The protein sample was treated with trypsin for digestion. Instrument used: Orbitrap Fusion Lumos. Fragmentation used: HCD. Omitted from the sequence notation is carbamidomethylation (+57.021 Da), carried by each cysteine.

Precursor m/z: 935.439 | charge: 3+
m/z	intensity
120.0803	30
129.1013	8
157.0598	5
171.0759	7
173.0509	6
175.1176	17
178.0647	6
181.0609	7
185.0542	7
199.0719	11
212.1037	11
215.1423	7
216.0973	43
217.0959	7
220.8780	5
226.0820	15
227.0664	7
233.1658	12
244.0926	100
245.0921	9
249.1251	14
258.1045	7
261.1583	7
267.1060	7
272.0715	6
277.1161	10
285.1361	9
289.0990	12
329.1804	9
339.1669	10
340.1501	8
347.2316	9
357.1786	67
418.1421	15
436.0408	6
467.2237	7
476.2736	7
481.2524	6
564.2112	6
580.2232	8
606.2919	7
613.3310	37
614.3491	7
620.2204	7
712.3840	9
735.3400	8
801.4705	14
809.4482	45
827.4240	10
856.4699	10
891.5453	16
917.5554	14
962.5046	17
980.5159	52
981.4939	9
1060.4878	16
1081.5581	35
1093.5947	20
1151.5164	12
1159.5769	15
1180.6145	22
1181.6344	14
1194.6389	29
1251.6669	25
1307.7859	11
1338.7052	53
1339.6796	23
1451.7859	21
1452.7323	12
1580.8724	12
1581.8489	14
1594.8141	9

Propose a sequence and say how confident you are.
NELFTDSECQEISAVTGNPVHESLK
Est. probability: 99%

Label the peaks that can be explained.
120.0803 is Imm-F, 129.1013 is y1-H2O, 212.1037 is int(NP), 216.0973 is a2, 226.0820 is b2-H2O, 227.0664 is b2-NH3, 233.1658 is int(LF-CO), 244.0926 is b2, 249.1251 is int(FT), 261.1583 is int(LF), 289.0990 is int(CQ), 329.1804 is a3, 339.1669 is b3-H2O, 340.1501 is b3-NH3, 347.2316 is y3, 357.1786 is b3, 418.1421 is int(ECQ), 467.2237 is int(HESL), 476.2736 is y4, 613.3310 is y5, 809.4482 is y7, 962.5046 is y9-H2O, 980.5159 is y9, 1081.5581 is y10, 1180.6145 is y11, 1251.6669 is y12, 1338.7052 is y13, 1451.7859 is y14

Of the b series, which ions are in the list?
b2 and b3.